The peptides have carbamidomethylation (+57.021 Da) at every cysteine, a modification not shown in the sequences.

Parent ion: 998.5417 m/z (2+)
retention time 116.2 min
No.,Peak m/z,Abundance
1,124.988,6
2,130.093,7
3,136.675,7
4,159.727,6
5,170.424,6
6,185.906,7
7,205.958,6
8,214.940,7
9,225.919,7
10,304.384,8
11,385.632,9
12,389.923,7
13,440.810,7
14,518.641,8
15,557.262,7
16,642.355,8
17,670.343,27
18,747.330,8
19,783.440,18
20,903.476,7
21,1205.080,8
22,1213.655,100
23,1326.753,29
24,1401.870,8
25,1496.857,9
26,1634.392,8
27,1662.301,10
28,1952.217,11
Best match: AAVEEGILPGGGTALVK(succ)ASR
P(correct): 60%
Could also be: another sequence or form - 40%
Labelled peaks:
557.262 b6
642.355 y5-H2O
670.343 b7
783.440 b8
1213.655 y12
1326.753 y13
1496.857 y15

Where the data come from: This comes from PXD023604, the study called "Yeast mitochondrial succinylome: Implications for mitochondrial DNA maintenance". The sample under study is from Saccharomyces cerevisiae. Experimental condition: material: mitochondria (mitoplasts); genotype: wild type; extract: anti-succinyllysine enrichment. The sample was digested using trypsin. Run on LTQ Orbitrap Elite, fragmented with HCD.